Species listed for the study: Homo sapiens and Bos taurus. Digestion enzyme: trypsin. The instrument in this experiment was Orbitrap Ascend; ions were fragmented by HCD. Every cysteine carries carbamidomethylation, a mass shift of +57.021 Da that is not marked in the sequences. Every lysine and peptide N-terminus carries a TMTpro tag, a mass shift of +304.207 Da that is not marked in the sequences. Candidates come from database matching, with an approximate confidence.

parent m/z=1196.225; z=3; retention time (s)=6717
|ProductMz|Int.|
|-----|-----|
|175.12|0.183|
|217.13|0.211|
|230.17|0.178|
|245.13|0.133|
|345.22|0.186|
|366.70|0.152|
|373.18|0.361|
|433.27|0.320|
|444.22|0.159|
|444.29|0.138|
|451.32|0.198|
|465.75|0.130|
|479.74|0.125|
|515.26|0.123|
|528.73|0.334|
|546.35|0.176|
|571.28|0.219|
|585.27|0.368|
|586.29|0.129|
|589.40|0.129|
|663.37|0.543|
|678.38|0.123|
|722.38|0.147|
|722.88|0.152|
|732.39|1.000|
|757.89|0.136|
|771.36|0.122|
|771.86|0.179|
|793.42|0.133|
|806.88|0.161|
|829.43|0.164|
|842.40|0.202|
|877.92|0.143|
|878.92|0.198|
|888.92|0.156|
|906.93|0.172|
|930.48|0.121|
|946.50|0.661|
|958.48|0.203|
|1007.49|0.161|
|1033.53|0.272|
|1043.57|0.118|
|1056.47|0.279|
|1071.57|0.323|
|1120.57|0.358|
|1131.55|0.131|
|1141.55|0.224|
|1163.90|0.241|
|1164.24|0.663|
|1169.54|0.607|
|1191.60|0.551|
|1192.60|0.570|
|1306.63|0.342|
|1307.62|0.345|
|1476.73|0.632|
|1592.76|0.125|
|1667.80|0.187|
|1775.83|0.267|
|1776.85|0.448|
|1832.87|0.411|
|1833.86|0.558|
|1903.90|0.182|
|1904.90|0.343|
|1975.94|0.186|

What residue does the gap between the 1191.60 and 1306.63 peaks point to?
The distance between the peaks is 115.03, which fits the residue mass of aspartate (D), 115.03.

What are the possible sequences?
RSDS(ph)PEIPFQAAAGPSDGLDASSPGNSFVGLR
Probability correct: 98%
Could also be: nothing close

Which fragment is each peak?
- y1, 175.12
- y3, 345.22
- y4, 444.29
- y6, 678.38
- y9, 946.50
- y10, 1033.53
- y11, 1120.57
- y12, 1191.60
- y13, 1306.63
- y15, 1476.73
- y18, 1775.83
- y19, 1832.87
- y20, 1903.90
- b3, 663.37
- b6++, 528.73
- b7, 1169.54
- b7++, 585.27
- b10++, 771.36
- b11++, 806.88
- b12++, 842.40
- b13++, 877.92
- b4-H3PO4, 732.39
- b4-H3PO4++, 366.70
- b5-H3PO4, 829.43
- b6-H3PO4, 958.48
- b6-H3PO4++, 479.74
- b7-H3PO4, 1071.57
- b10-H3PO4++, 722.38
- b11-H3PO4++, 757.89
- b12-H3PO4++, 793.42
- a7, 1141.55
- int PF-CO, 217.13
- int PF, 245.13
- int PFQ, 373.18
- int PFQA, 444.22
- int PFQAA, 515.26
- int PFQAAA, 586.29
- b10-H3PO4++ 13C, 722.88
- b10++ 13C, 771.86
- y12 13C, 1192.60
- y13 13C, 1307.62
- y19 13C, 1833.86
- y20 13C, 1904.90